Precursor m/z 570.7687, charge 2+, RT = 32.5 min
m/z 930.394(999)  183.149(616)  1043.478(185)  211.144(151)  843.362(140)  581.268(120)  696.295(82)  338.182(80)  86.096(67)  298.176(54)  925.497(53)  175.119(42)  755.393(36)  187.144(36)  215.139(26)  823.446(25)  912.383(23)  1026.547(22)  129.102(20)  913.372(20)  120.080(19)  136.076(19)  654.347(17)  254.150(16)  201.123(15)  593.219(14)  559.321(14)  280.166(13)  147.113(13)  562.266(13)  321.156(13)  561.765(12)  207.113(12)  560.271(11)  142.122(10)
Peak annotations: y1+ +R 175.12, y2+ +Y 338.18, y4+ +NE 581.27, y5+ +D 696.30, y6+ +F 843.36, y7+ +S 930.39, y8+ +I 1043.48, b2+ +PI 211.14, b3+ +S 298.18, b5+ +FD 560.27, y2-NH3+ 321.16, y7-H2O+ 912.38, y7-NH3+ 913.37, b3-H2O+ 280.17, a2+ 183.15, prec-H2O++ 561.77, int IS 201.12, L/I immonium 86.10, F immonium 120.08, Y immonium 136.08, prec-H2O++ iso1 562.27
Interpretation: PISFDNEYR
ID confidence: confident
Modified residues: none
Monoisotopic mass: 1139.5247 Da
Precursor mass error: -1.7 ppm
Matched intensity: 90%
Backbone bonds with an ion: 7 of 8
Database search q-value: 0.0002
Precursor neutral mass: 1139.523 Da

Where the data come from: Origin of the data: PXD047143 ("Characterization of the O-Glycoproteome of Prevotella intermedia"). Sample from Prevotella intermedia ATCC 25611 = DSM 20706. Protein digestion was performed with trypsin. Spectra from Orbitrap Fusion Lumos.